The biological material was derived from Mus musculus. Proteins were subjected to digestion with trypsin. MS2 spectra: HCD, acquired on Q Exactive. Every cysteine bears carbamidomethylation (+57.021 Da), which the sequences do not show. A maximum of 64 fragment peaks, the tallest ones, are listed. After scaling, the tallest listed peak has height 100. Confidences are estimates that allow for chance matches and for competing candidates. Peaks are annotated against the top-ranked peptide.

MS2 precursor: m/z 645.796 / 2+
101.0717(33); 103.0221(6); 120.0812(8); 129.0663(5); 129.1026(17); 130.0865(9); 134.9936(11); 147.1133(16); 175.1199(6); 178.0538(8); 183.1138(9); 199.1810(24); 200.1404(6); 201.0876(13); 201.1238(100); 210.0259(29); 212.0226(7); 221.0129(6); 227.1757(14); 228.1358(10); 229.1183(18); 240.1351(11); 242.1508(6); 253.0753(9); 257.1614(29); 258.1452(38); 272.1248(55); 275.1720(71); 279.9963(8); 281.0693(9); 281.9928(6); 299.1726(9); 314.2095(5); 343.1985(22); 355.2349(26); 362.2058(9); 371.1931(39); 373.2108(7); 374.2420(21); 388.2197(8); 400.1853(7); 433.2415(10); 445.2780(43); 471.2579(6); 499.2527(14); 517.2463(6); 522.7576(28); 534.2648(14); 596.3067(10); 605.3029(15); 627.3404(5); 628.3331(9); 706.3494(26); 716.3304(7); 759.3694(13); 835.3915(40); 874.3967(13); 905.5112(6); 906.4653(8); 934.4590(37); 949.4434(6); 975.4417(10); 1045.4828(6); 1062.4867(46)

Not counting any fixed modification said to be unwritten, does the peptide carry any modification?
Yes, the peptide carries deamidation on N5.

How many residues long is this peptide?
11 amino acid residues.

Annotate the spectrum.
147.1133 y1 +K; 275.1720 y2 +Q; 362.2058 y3 +S; 433.2415 y4 +A; 596.3067 y5 +Y; 759.3694 y6 +Y; 874.3967 y7 +N(deam); 975.4417 y8 +T; 1062.4867 y9 +S; 229.1183 b2 +DI; 129.1026 y1-H2O; 130.0865 y1-NH3; 257.1614 y2-H2O; 258.1452 y2-NH3; 201.1238 a2; 101.0717 imm(Q)

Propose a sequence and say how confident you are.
{"DISTN(deam)YYASQK": 0.99}

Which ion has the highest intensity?
The peak at m/z 201.1238 is assigned to a2, which represents the first 2 residues (DI), charge 1+, minus CO.

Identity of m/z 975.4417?
It is y8 at m/z 975.4417: the last 8 residues (TNYYASQK), charge 1+.

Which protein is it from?
Endoplasmin (Hsp90b1, P08113), residues 672 to 682.